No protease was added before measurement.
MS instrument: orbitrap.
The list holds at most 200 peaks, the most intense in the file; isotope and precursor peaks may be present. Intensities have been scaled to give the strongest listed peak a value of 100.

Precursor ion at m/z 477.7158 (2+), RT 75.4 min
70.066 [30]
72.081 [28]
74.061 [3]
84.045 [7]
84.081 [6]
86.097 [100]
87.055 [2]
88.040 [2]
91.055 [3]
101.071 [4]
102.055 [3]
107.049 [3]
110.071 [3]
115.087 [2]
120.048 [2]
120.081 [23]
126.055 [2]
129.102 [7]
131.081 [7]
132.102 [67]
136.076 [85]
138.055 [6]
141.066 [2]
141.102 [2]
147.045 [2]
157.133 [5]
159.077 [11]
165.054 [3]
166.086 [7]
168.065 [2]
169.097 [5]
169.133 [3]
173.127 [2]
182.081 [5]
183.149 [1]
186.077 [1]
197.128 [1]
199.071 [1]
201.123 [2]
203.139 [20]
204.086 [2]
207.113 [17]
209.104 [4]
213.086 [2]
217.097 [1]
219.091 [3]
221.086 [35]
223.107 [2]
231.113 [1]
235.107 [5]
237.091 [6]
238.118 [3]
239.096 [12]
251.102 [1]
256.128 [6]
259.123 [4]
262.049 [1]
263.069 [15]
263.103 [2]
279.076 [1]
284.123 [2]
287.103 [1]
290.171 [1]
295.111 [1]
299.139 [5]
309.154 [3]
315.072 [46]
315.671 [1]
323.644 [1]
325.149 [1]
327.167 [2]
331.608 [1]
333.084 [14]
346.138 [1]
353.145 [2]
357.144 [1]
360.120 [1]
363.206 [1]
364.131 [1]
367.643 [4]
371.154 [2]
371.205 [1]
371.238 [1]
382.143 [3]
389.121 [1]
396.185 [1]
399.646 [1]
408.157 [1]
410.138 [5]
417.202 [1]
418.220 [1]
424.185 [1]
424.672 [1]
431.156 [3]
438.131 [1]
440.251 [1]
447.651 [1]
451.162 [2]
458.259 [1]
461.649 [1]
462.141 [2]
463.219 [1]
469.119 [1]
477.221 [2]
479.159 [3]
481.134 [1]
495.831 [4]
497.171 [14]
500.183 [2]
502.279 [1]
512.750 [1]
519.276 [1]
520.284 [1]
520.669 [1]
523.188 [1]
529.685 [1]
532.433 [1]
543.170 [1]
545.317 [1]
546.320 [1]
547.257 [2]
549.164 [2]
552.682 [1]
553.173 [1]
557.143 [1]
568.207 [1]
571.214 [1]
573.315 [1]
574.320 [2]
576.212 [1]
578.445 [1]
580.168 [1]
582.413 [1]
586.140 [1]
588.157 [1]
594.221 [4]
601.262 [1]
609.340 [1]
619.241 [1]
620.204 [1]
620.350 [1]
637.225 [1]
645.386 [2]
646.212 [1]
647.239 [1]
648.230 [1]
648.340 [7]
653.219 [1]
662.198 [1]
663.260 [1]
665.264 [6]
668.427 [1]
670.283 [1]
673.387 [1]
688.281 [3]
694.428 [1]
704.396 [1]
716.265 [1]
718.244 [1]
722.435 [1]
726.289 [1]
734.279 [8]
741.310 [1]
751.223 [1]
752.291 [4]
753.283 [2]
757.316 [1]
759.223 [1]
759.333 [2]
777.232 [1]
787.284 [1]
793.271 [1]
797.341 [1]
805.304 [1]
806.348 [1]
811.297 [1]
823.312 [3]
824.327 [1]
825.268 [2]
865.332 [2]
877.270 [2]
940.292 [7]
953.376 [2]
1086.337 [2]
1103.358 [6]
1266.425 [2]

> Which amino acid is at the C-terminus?
Leucine or isoleucine, written L/I.

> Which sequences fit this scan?
SFM[Oxidation]DPASAL
How sure: confident, 99%

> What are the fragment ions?
132.102: y1 | 203.139: y2 | 290.171: y3 | 458.259: y5 | 235.107: b2 | 382.143: b3 | 497.171: b4 | 594.221: b5 | 665.264: b6 | 752.291: b7 | 440.251: y5-H2O | 217.097: b2-H2O | 364.131: b3-H2O | 576.212: b5-H2O | 601.262: b6-CH4SO | 734.279: b7-H2O | 759.333: b8-CH4SO | 207.113: a2 | 238.118: int(PAS-H2O) | 256.128: int(PAS) | 284.123: int(DPA) | 327.167: int(PASA) | 360.120: int(M[Oxidation]DP) | 371.154: int(DPAS) | 410.138: int(FM[Oxidation]D) | 431.156: int(M[Oxidation]DPA) | 70.066: imm P | 86.097: imm L/I | 88.040: imm D | 120.081: imm F